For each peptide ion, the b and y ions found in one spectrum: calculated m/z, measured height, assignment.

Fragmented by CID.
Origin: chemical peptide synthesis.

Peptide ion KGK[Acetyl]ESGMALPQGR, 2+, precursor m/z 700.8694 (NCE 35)
232.14 20 y2
315.17 10 b6++
356.23 40 b3
360.20 30 y3
380.69 10 b7++
386.71 20 y7++
415.22 40 y8++
416.21 20 b8++
457.25 999 y4
458.74 10 y9++
472.75 40 b9++
485.27 90 b4
521.27 10 b10++
523.26 20 y10++
570.34 280 y5
572.30 100 b5
585.30 60 b11++
608.31 60 y11++
613.81 40 b12++
629.33 60 b6
636.82 80 y12++
641.37 220 y6
760.37 80 b7
772.41 110 y7
829.43 290 y8
831.40 130 b8
916.47 519 y9
944.49 619 b9
1041.54 20 b10
1045.51 230 y10
1169.60 40 b11
1215.61 60 y11
1226.62 40 b12
1272.64 320 y12

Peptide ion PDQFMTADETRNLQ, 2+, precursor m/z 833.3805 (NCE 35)
260.16 10 y2
341.15 110 b3
374.20 20 y3
488.21 90 b4
530.30 90 y4
619.25 110 b5
631.35 180 y5
646.78 50 b11++
703.80 220 b12++
720.30 70 b6
727.34 70 y12++
760.39 999 y6
784.85 10 y13++
791.34 60 b7
875.42 280 y7
906.37 120 b8
946.46 270 y8
1035.41 60 b9
1047.51 430 y9
1136.46 30 b10
1178.55 230 y10
1292.56 80 b11
1325.62 110 y11
1406.60 50 b12
1453.67 20 y12
1519.68 90 b13
1568.70 10 y13

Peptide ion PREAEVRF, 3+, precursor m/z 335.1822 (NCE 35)
127.58 20 b2++
166.09 140 y1
192.11 150 b3++
211.13 70 y3++
227.62 450 b4++
254.16 180 b2
275.65 20 y4++
292.15 829 b5++
311.17 20 y5++
322.19 360 y2
341.68 20 b6++
383.20 140 b3
419.73 350 b7++
421.26 999 y3
454.24 599 b4
550.30 250 y4
583.28 150 b5
621.34 20 y5

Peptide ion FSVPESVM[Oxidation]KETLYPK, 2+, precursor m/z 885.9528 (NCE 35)
407.23 70 y3
439.75 10 y7++
513.27 10 y8++
520.31 20 y4
560.27 40 b5
606.32 70 y10++
621.36 60 y5
626.30 10 b11++
647.30 20 b6
670.84 20 y11++
682.84 10 b12++
719.37 999 y12++
746.37 30 b7
750.40 50 y6
764.37 20 b13++
768.90 140 y13++
812.42 50 y14++
878.50 30 y7
1025.53 70 y8
1124.60 40 y9
1150.54 30 b10
1211.63 90 y10
1251.59 30 b11
1340.68 20 y11
1364.68 70 b12
1437.73 160 y12
1527.74 190 b13

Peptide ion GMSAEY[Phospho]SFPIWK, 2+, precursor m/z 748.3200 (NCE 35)
276.10 30 b3
333.19 180 y2
347.14 60 b4
389.22 20 y6++
446.28 50 y3
476.18 90 b5
510.73 30 y7++
543.33 999 y4
575.25 90 y8++
610.77 350 y9++
654.29 500 y10++
690.40 290 y5
719.21 120 b6
719.81 589 y11++
777.43 340 y6
806.24 120 b7
953.31 350 b8
1020.46 470 y7
1050.36 50 b9
1149.50 300 y8
1163.45 170 b10
1220.54 130 y9
1307.57 70 y10
1349.53 200 b11

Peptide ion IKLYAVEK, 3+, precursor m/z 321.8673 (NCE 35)
147.11 40 y1
188.12 140 y3++
223.63 90 y4++
242.19 20 b2
259.67 40 b4++
276.16 180 y2
295.19 110 b5++
305.17 20 y5++
344.72 50 b6++
361.71 100 y6++
375.22 480 y3
409.24 20 b7++
425.76 999 y7++
446.26 220 y4
518.33 40 b4
589.37 110 b5

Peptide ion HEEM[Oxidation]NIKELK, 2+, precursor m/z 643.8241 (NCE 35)
260.20 357 y2
267.11 428 b2
372.73 71 y6++
389.24 143 y3
514.23 357 b8++
517.33 214 y4
543.19 214 b4
570.77 999 b9++
575.29 571 y9++
630.42 71 y5
657.23 143 b5
744.46 143 y6
770.31 714 b6
891.50 143 y7
898.41 285 b7
1020.54 785 y8
1027.45 428 b8
1140.54 285 b9
1149.58 285 y9

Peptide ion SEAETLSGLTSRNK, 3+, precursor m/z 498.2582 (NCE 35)
217.08 180 b2
288.12 20 b3
417.16 20 b4
431.74 20 y8++
488.28 60 y9++
603.33 130 y11++
605.34 20 y5
631.29 20 b6
638.85 999 y12++
673.83 10 b13++
703.37 30 y13++